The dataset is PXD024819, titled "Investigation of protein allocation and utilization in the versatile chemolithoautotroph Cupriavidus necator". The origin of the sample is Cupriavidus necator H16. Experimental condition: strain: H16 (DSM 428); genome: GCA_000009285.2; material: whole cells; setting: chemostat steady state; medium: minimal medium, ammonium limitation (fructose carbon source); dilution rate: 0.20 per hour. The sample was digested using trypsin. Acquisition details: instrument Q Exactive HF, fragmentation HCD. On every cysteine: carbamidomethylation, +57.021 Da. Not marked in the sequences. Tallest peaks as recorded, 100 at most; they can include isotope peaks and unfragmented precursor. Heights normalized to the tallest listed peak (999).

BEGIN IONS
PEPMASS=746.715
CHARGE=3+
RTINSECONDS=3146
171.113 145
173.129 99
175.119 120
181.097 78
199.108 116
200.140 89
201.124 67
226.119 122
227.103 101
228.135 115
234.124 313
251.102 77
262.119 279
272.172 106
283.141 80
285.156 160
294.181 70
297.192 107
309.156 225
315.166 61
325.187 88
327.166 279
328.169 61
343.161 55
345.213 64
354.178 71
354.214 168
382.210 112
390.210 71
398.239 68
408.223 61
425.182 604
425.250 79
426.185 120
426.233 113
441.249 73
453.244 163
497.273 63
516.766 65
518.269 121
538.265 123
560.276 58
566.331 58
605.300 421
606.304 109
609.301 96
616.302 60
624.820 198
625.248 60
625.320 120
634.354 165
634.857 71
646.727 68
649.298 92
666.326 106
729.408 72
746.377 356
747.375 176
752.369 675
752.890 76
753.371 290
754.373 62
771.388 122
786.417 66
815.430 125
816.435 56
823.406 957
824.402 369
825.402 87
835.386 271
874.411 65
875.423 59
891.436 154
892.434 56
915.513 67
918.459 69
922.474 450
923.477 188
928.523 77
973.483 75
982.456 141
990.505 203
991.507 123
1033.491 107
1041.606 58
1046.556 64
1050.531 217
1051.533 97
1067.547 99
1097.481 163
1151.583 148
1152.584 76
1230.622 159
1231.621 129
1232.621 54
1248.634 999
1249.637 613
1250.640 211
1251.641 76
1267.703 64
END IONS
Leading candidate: NFYLAGPAGVPTQVAFSQNTR - almost certain
Chemical formula: C101H152N28O30
Bond coverage: 16 of 20
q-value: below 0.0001
From protein: Dihydroxy-acid dehydratase (ilvD, Q0K4J3)
Location: 381-401
Protein's organism: Cupriavidus necator
Residues the ladder does not order: N1-F2, P7-G9, N19-T20
Fragment annotation:
- 171.113: internal-VA
- 175.119: y1
- 181.097: internal-PT-H2O
- 199.108: internal-PT
- 200.140: internal-QV-CO
- 226.119: internal-AGP
- 228.135: internal-QV
- 234.124: a2
- 262.119: b2
- 283.141: internal-GPAG
- 309.156: internal-PTQ-H2O
- 325.187: internal-PAGV
- 327.166: internal-PTQ
- 328.169: internal-PTQ isotope
- 390.210: y3
- 425.182: b3
- 426.185: b3 isotope
- 426.233: internal-VPTQ
- 497.273: internal-PTQVA
- 516.766: y9-H2O 2+
- 518.269: y4
- 538.265: b4
- 605.300: y5
- 606.304: y5 isotope
- 609.301: b5
- 616.302: y11-NH3 2+
- 624.820: y11 2+
- 625.320: y11 2+ isotope
- 649.298: b6-NH3
- 666.326: b6
- 752.369: y6
- 753.371: y6 isotope
- 754.373: y6 2nd isotope
- 823.406: y7
- 824.402: y7 isotope
- 825.402: y7 2nd isotope
- 874.411: b9-NH3
- 891.436: b9
- 892.434: b9 isotope
- 922.474: y8
- 923.477: y8 isotope
- 973.483: b10-NH3
- 990.505: b10
- 991.507: b10 isotope
- 1050.531: y9
- 1051.533: y9 isotope
- 1151.583: y10
- 1152.584: y10 isotope
- 1230.622: y11-H2O
- 1231.621: y11-H2O isotope
- 1232.621: y11-H2O 2nd isotope
- 1248.634: y11
- 1249.637: y11 isotope
- 1250.640: y11 2nd isotope
- 1251.641: y11 3rd isotope